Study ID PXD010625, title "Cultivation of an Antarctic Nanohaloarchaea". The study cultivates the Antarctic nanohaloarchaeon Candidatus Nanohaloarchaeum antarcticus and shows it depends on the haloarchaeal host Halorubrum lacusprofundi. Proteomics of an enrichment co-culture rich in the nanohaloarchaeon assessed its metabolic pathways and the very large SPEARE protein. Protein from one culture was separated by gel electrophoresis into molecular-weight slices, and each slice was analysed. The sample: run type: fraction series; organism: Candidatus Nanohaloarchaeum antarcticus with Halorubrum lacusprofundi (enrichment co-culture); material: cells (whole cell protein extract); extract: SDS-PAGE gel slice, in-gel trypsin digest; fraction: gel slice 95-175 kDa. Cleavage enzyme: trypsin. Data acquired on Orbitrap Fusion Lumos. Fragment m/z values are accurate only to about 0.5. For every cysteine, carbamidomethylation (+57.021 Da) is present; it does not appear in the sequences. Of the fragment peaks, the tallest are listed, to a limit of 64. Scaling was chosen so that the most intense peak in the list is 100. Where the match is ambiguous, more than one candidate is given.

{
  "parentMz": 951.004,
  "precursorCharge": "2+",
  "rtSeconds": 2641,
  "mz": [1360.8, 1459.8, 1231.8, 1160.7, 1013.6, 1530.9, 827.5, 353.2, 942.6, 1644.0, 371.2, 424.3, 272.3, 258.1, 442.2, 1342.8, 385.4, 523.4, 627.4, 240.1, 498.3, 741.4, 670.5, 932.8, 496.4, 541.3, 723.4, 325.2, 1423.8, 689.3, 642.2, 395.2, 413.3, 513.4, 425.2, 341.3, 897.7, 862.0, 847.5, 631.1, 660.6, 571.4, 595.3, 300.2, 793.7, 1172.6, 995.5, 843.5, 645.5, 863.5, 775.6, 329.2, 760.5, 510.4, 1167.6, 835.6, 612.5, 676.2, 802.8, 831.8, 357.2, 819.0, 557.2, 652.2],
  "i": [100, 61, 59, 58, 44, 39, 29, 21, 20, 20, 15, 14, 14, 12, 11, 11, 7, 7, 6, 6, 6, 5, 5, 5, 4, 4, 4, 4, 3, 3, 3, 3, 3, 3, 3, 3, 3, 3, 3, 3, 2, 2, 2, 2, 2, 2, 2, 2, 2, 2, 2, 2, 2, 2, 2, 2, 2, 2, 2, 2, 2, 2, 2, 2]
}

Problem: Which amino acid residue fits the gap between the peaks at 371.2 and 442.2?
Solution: Measured gap 71.0 versus residue mass 71.0: a match to alanine (A).

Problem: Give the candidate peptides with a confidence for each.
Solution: EQLAVEAFADSLELIPR
Estimated confidence: 99%

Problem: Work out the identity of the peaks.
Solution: y2 272.3; y3 385.4; y4 498.3; y5 627.4; y7 827.5; y8 942.6; y9 1013.6; y10 1160.7; y11 1231.8; y12 1360.8; y13 1459.8; y14 1530.9; y15 1644.0; b2 258.1; b3 371.2; b4 442.2; b5 541.3; b6 670.5; b7 741.4; y9-H2O 995.5; y12-H2O 1342.8; b2-H2O 240.1; b3-H2O 353.2; b4-H2O 424.3; b5-H2O 523.4; b7-H2O 723.4; a5 513.4

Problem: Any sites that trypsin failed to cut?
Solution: It has none.

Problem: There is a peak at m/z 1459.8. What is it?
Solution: m/z 1459.8 represents y13, namely the last 13 residues (VEAFADSLELIPR), charge 1+.

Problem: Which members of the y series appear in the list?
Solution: y2, y3, y4, y5, y7, y8, y9, y10, y11, y12, y13, y14 and y15.

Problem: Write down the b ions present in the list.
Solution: b2, b3, b4, b5, b6 and b7.